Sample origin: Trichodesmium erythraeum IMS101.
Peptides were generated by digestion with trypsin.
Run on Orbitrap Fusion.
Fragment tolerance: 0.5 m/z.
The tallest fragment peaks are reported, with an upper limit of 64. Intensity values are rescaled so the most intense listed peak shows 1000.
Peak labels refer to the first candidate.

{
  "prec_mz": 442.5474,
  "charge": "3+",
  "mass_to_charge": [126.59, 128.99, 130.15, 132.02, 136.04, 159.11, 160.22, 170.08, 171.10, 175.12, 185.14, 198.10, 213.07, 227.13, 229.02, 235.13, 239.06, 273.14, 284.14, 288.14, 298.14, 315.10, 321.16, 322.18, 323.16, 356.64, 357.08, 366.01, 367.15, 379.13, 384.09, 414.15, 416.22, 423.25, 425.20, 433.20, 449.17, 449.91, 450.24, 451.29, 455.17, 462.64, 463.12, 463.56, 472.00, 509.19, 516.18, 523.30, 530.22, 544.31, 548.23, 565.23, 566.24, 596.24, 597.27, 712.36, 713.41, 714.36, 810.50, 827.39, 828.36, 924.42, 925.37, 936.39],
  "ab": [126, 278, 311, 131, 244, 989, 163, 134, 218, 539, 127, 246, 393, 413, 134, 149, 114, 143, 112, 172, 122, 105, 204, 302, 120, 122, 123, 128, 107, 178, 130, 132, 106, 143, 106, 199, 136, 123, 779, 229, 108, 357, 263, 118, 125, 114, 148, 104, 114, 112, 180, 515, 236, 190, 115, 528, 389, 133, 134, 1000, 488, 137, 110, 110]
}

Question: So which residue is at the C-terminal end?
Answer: Arginine, R.

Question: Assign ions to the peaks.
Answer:
175.12  y_1+ +R
322.18  y_2+ +F
450.24  y_3+ +K
565.23  y_4+ +D
712.36  y_5+ +F
356.64  y_5++
827.39  y_6+ +D
414.15  y_6++
924.42  y_7+ +P
462.64  y_7++
433.20  y_3-NH3+
548.23  y_4-NH3+
198.10  b_2-H2O+
596.24  b_5-H2O+
159.11  immonium W
451.29  y_3+ iso1
566.24  y_4+ iso1
828.36  y_6+ iso1

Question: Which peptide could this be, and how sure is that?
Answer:
1. QSWPDFDKFR [99%]

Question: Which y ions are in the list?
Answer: y1, y2, y3, y4, y5, y6 and y7.

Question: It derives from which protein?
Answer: Response regulator receiver modulated serine phosphatase with GAF sensor (Tery_4817, Q10VG0), residues 313 to 322.

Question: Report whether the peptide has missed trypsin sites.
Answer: Yes, 1: after K8.